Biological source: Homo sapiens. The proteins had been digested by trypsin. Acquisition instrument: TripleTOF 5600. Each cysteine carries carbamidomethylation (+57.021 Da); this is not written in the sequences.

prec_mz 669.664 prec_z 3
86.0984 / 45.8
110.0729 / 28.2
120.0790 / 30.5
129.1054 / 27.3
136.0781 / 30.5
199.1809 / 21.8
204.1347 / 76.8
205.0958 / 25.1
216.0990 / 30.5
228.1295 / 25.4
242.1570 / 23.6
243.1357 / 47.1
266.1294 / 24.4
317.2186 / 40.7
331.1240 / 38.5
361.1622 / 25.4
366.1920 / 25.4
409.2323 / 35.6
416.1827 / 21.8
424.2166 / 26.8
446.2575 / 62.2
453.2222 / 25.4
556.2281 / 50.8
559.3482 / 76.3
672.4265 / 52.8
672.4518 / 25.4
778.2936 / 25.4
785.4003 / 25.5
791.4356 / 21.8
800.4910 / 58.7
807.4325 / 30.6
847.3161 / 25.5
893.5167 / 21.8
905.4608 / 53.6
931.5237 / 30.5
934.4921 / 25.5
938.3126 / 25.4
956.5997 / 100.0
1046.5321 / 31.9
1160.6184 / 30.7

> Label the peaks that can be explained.
m/z 204.1347: y2
m/z 317.2186: y3
m/z 446.2575: y4
m/z 559.3482: y5
m/z 672.4265: y6
m/z 800.4910: y7
m/z 216.0990: b3
m/z 778.2936: b8
m/z 938.3126: b9
m/z 86.0984: Imm-L/I
m/z 120.0790: Imm-F

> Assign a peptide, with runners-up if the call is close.
GTGFDGDQCLGVQLLELGK - 0.99